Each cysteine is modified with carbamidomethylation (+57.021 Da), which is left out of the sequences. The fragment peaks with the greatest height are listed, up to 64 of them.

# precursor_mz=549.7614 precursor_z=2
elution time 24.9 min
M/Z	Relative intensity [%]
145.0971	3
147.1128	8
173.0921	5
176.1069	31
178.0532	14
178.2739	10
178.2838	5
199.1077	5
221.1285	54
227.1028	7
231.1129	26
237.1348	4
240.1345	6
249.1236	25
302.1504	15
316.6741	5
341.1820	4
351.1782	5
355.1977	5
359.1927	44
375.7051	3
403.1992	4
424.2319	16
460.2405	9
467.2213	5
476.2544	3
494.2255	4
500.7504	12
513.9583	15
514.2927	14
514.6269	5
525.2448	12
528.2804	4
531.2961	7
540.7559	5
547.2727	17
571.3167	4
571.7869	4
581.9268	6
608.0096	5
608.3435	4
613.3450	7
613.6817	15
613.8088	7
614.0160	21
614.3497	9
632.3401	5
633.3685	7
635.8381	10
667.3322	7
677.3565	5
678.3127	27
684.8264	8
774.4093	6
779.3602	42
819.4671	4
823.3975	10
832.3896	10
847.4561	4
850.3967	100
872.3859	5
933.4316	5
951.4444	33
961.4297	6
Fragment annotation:
y1	147.11
y3	359.19
y4	460.24
y5	547.27
y6	678.31
y7	779.36
y8	850.40
y9	951.44
b2	249.12
y3-H2O	341.18
y8-H2O	832.39
y9-H2O	933.43
y9-H2O++	467.22
b2-H2O	231.11
b3-H2O	302.15
b4-H2O	403.20
a2	221.13
precursor-H2O++	540.76
TA-CO internal	145.10
TA internal	173.09
TP internal	199.11
Call: FTATMSTPDK
Assignment confidence: 0.99
Alternative assignments: none
Precursor mass error: +1.8 ppm
Explained intensity: 56%
Bonds covered: 8 of 9
Precursor neutral mass: 1097.508 Da
Order taken from the database: P8-D9

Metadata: Organisms in this study: Homo sapiens and Mus musculus. Sample details: genotype: JMJD5 catalytically dead mutant. Proteolytic enzyme: trypsin. Recorded with HCD fragmentation (instrument: Orbitrap Fusion Lumos).